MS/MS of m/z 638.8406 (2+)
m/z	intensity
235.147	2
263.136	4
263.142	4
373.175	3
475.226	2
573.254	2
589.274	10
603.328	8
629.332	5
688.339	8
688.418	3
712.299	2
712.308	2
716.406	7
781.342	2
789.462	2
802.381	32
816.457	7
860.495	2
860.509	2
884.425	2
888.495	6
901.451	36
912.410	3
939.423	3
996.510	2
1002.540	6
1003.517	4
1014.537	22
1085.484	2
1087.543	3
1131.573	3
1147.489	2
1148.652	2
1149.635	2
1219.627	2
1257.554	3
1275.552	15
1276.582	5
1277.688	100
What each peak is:
ion	m/z
a2	235.147
b2	263.142
y4	475.226
y5	589.274
y6	688.339
y7	802.381
y8-17	884.425
y8	901.451
y9	1014.537
Proposed peptides:
#1 VYIVNVNNGER	0.99
Modifications: none; Elemental formula: C55H89N17O18; Bonds covered: 6 of 10; Protein match: Aspartate 1-decarboxylase (panD, A0A3M7THE7); Organism: Chryseobacterium nematophagum; Observed mass: 1275.667 Da; Residues whose order the peaks leave open: V1-Y2, N8-R11
Probably co-isolated: RVEFAITANEK (2+, m/z 639.35): b5 603.328, b6 716.406, b8 888.495, b9 1002.540

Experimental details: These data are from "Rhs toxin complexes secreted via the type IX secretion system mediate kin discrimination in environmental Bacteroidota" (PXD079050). Origin (species): Chryseobacterium nematophagum. Recorded for this sample: material: culture supernatant (secreted proteins); time: overnight culture; extract: TCA precipitation. Digestion: trypsin. Instrument: timsTOF HT.